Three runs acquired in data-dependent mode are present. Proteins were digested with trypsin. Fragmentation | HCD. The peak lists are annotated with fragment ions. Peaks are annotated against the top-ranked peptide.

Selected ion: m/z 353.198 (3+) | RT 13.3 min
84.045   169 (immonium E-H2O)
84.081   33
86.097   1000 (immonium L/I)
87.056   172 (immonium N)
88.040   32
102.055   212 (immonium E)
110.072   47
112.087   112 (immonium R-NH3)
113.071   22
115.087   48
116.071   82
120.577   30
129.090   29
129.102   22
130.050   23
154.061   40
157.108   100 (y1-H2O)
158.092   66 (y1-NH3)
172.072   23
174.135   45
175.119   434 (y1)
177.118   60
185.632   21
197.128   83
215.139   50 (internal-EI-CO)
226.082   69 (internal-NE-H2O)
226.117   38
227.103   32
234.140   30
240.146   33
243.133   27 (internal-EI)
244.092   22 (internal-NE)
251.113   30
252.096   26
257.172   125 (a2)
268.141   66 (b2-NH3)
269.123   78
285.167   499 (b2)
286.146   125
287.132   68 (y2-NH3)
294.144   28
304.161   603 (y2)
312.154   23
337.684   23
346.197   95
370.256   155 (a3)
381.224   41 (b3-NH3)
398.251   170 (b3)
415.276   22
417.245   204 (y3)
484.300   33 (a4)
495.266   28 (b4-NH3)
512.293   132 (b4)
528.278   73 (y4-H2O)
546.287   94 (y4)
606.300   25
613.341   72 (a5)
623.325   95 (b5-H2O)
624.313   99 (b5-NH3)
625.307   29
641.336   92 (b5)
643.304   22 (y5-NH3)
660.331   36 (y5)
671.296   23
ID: RQLNEIER
Confidence: 99%
PTMs: none; Chemical formula: C43H76N16O15; Calculated mass: 1056.5676 Da; Cleavages seen: 6 of 7; Precursor neutral mass: 1056.572 Da